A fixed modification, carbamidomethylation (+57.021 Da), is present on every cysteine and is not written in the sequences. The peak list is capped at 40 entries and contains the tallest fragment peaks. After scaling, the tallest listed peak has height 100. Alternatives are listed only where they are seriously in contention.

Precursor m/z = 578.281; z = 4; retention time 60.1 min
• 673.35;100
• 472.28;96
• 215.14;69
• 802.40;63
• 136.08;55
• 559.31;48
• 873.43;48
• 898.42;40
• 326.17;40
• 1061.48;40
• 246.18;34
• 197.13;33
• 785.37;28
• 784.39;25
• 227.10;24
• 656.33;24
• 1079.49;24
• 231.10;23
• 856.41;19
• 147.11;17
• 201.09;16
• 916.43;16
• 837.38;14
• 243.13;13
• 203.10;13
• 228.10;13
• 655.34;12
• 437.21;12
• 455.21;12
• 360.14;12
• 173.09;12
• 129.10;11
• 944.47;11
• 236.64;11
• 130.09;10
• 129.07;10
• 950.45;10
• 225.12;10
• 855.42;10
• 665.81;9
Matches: {"EITEEGKEYLSSAAENSPEVK": "99%"}
Modified residues: none
Formula: C98H156N24O40
Calculated mass: 2309.0911 Da
Share of listed intensity explained: 91%
Backbone bonds with an ion: 11 of 20
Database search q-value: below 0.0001
Source protein: Protein FATTY ACID EXPORT 3, chloroplastic (KIW84_033921, A0A9D4XY60)
Taxon: Pisum sativum
Order taken from the database: E1-I2, T3-E8, L10-S12, P18-E19
Annotated peaks:
• 673.35;100 y6
• 472.28;96 y4
• 215.14;69 a2
• 802.40;63 y7
• 136.08;55 Imm-Y
• 559.31;48 y5
• 873.43;48 y8
• 898.42;40 b8-H2O
• 326.17;40 b3-H2O
• 1061.48;40 b9-H2O
• 246.18;34 y2
• 197.13;33 n/a
• 785.37;28 y7-NH3
• 784.39;25 y7-H2O
• 227.10;24 int(PE)
• 656.33;24 y6-NH3
• 1079.49;24 b9
• 231.10;23 int(TE)
• 856.41;19 y8-NH3
• 147.11;17 y1
• 201.09;16 int(AE)
• 916.43;16 b8
• 837.38;14 n/a
• 243.13;13 b2
• 203.10;13 int(TE-CO)
• 228.10;13 n/a
• 655.34;12 y6-H2O
• 437.21;12 n/a
• 455.21;12 b4-H2O
• 360.14;12 int(TEE)
• 173.09;12 int(AE-CO)
• 129.10;11 y1-H2O
• 944.47;11 y9
• 236.64;11 y4^2+
• 130.09;10 y1-NH3
• 129.07;10 n/a
• 950.45;10 n/a
• 225.12;10 b2-H2O
• 855.42;10 y8-H2O
• 665.81;9 n/a

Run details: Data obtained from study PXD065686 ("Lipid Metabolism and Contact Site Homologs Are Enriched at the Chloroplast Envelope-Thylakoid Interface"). Biological source: Lathyrus oleraceus. Conditions of this sample: material: chloroplast membrane fraction; extract: sucrose gradient membrane fraction, in-gel tryptic digest. Enzyme: trypsin. Instrument of acquisition: Orbitrap Eclipse.